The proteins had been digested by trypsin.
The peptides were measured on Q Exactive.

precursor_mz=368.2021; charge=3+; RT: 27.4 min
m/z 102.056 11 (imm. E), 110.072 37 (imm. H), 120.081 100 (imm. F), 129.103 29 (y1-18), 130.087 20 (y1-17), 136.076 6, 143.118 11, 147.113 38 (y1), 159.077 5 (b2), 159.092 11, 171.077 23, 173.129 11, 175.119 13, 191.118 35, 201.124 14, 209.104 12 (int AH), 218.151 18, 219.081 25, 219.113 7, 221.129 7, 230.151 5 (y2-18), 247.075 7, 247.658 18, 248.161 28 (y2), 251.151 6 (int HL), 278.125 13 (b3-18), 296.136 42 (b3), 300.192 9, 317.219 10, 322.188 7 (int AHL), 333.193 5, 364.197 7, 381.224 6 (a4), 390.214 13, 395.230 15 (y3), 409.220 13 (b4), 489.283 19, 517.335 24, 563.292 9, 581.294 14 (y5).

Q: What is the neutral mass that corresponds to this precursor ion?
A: That works out to 1101.584 Da: (m/z − 1.00728) × 3.

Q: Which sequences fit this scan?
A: SAHLLGEFTK, very strong